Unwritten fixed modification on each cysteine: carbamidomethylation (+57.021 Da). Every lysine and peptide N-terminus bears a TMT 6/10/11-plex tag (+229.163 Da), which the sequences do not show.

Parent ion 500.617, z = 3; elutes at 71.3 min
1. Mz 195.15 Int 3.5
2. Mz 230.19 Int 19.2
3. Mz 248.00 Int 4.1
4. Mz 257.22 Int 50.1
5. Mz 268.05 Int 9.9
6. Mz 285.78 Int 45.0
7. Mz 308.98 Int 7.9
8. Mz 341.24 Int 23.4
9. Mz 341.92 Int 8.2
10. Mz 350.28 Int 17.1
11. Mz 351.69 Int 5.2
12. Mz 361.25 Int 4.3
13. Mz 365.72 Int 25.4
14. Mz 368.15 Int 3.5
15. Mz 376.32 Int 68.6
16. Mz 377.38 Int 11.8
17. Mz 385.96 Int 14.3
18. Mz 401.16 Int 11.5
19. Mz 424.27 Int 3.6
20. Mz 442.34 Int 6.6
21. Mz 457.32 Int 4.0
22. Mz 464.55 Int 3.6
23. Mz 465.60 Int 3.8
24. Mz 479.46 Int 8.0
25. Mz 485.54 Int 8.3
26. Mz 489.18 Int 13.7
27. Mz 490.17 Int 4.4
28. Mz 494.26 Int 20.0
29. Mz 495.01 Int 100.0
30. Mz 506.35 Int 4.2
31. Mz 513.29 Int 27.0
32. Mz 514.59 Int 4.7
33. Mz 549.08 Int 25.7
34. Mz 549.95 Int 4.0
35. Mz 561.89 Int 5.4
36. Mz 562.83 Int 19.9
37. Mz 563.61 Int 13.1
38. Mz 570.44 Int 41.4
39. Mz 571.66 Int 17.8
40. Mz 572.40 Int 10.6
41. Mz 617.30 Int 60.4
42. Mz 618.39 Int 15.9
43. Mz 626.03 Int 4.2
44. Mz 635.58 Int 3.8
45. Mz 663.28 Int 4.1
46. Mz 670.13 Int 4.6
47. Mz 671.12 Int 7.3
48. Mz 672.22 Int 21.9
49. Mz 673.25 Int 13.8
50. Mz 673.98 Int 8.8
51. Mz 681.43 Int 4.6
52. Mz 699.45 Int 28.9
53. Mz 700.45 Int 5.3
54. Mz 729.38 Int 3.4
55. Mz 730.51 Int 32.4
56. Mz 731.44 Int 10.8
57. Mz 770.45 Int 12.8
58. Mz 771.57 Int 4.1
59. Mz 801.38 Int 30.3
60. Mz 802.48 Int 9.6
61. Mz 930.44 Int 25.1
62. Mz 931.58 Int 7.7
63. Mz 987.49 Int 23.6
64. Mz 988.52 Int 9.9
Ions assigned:
376.32	y1
513.29	y2
257.22	y2^2
285.78	y3^2
699.45	y4
350.28	y4^2
770.45	y5
385.96	y5^2
442.34	y6^2
506.35	y7^2
361.25	b1
489.18	b2
617.30	b3
730.51	b4
365.72	b4^2
801.38	b5
401.16	b5^2
930.44	b6
987.49	b7
494.26	b7^2
562.83	b8^2
341.24	y4-H2O^2
570.44	y3 or y8^2
377.38	y1 M+1
490.17	b2 M+1
618.39	b3 M+1
700.45	y4 M+1
731.44	b4 M+1
771.57	y5 M+1
802.48	b5 M+1
931.58	b6 M+1
988.52	b7 M+1
Assignment: MQQLAEGHK
Confidence in the match: very high, 99%
Modified residues: only the fixed ones
Monoisotopic mass: 1498.8332 Da
Explained intensity: 66%

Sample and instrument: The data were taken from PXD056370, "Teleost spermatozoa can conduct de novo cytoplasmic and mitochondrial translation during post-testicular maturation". Species sampled: Sparus aurata. The digesting enzyme was trypsin. How were the ions fragmented? By CID. Low-resolution MS/MS; allow 0.5 m/z on fragment masses.